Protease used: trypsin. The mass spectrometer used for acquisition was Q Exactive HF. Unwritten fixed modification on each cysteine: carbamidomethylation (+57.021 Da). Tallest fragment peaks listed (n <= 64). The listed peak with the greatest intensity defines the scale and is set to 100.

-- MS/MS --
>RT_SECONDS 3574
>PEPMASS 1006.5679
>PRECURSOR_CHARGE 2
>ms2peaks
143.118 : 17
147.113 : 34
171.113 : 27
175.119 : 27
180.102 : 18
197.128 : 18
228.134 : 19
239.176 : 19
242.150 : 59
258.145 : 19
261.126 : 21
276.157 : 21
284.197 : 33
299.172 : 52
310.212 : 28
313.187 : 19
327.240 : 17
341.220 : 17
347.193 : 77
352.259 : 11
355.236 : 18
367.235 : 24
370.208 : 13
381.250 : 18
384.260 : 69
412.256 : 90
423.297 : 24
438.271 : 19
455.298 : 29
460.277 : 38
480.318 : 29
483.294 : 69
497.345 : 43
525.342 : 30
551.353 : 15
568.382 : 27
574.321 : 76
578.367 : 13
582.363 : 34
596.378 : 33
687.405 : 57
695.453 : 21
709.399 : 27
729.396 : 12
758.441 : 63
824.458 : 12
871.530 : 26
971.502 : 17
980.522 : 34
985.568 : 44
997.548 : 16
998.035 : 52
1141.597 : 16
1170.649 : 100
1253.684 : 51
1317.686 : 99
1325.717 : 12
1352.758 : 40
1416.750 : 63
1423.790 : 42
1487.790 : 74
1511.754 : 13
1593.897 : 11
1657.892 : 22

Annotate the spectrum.
y(1)	147.11
y(2)	276.16
y(3)	347.19
y(4)	460.28
y(5)	574.32
y(6)	687.41
y(7)	758.44
y(8)	871.53
y(9)	985.57
y(11)	1170.65
y(12)	1317.69
y(13)	1416.75
y(14)	1487.79
y(16)	1657.89
b(2)	171.11
b(3)	284.20
b(4)	355.24
b(5)	412.26
b(6)	525.34
b(7)	596.38
b(8)	695.45
b(12)	1141.60
b(14)	1325.72
y(2)-H2O	258.15
y(12)-CH4SO	1253.68
y(13)-CH4SO	1352.76
y(14)-CH4SO	1423.79
y(16)-CH4SO	1593.90
b(7)-H2O	578.37
a(2)	143.12
a(4)	327.24
a(5)	384.26
a(6)	497.35
a(7)	568.38
int NL	228.13
int GLA	242.15
int NLA	299.17
int AGLA	313.19
int LNI	341.22

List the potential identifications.
IGLAGLAVM(ox)GQNLALNIAEK
Assignment confidence: secure

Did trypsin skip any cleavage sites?
The peptide contains none.

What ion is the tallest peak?
The m/z 1170.649 peak is y(11), meaning the last 11 residues (GQNLALNIAEK), charge 1+.